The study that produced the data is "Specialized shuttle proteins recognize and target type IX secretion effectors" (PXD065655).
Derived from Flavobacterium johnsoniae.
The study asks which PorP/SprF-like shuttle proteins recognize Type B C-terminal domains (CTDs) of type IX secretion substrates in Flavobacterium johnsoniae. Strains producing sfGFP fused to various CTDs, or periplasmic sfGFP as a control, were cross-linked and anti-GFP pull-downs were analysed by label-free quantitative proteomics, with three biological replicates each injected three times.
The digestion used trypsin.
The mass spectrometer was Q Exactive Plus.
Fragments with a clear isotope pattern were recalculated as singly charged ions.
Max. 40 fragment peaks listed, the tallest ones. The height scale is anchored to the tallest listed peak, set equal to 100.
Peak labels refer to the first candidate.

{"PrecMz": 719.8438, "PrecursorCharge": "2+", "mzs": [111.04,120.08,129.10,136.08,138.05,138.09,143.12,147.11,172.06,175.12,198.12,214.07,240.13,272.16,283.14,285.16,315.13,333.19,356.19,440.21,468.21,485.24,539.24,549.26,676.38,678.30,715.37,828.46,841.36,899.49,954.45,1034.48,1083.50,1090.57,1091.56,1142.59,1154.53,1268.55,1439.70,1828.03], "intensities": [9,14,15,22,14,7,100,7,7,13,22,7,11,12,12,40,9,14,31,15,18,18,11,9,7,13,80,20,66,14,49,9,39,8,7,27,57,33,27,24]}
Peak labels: y1 +R at 175.12; y3 +AS at 333.19; y5 +TD at 549.26; y6 +E at 678.30; y7 +Y at 841.36; y8 +I at 954.45; y9 +E at 1083.50; y10 +A at 1154.53; y11 +N at 1268.55; b2 +[Carbamidomethyl]-LN at 285.16; b3 +A at 356.19; b4 +E at 485.24; b4-NH3 at 468.21; a1 at 143.12; int NAE at 315.13; imm. Y at 136.08
Call: [Carbamidomethyl]-LNAEIYETDASR [40%]; else [Carbamidomethyl]-INAEIYETDASR [40%]
The I/L forms fit the peaks equally well.
Precursor neutral mass: 1437.673 Da